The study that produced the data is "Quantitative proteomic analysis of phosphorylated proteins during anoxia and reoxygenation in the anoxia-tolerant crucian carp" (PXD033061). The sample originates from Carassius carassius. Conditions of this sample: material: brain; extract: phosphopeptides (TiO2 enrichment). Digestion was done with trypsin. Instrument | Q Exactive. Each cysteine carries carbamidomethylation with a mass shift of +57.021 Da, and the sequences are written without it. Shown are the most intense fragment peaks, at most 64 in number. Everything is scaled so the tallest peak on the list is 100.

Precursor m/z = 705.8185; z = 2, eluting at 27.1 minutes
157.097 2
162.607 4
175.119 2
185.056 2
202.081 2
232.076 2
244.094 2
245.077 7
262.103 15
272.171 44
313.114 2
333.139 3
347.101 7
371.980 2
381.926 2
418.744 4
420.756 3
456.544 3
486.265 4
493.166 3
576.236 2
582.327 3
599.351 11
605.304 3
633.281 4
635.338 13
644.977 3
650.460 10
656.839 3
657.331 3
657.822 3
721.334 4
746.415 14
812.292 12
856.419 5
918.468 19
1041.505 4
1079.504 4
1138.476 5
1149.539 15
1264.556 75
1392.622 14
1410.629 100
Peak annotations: 262.10 (y2 +DQ) | 333.14 (y3 +A) | 493.17 (y4 +C) | 812.29 (y7 +FGD) | 486.27 (b4) | 599.35 (b5 +I) | 746.42 (b6 +F) | 918.47 (b8 +GD) | 1149.54 (b10 +CA) | 1264.56 (b11 +D) | 244.09 (y2-H2O) | 245.08 (y2-NH3) | 582.33 (b5-NH3) | 1410.63 (precursor) | 232.08 (int(CA)) | 347.10 (int(DCA))
Call: KKNDIFGDCADQ
Assignment confidence: firm, 99%
PTMs: only the fixed ones
Chemical formula: C58H91N17O22S
Mass error: -1.5 ppm
Bonds covered: 7 of 11
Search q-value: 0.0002